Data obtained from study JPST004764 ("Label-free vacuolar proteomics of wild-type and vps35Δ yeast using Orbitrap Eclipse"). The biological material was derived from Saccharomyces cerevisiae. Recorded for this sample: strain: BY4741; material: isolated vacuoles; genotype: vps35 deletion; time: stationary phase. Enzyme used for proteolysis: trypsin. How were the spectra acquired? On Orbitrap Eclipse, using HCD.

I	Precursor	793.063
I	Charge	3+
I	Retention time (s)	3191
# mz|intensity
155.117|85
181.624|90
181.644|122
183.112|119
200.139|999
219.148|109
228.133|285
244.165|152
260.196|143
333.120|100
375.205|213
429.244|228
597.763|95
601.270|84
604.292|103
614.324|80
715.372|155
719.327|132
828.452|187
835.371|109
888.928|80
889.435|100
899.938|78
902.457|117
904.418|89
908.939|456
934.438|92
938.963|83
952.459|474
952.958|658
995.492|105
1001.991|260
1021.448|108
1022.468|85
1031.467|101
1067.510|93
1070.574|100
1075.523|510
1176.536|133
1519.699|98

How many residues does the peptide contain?
21 residues long.

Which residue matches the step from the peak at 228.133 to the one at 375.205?
Subtraction gives 147.072, which matches the residue mass of phenylalanine (F) (147.068).

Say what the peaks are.
260.196 [y_2 +LK], 604.292 [y_5 +NDD], 719.327 [y_6 +D], 1176.536 [y_10], 1519.699 [y_13 +TEI], 908.939 [y_16++ +PSL], 952.459 [y_17++ +S], 1075.523 [y_19++ +FV], 228.133 [b_2 +NI], 375.205 [b_3 +F], 1001.991 [b_18++], 899.938 [y_16-H2O++], 200.139 [a_2], 952.958 [y_17++ iso1]

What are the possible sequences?
NIFVSPSLTEIDKVDDNDDLK [99%]

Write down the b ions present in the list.
b2, b3 and b18.

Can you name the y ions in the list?
y2, y5, y6, y10, y13, y16, y17 and y19.

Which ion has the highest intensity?
The ion observed at m/z 200.139 is a_2. It represents the first 2 residues (NI), charge 1+, minus CO.

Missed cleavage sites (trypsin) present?
Cleavage did not occur after K13; the total is 1.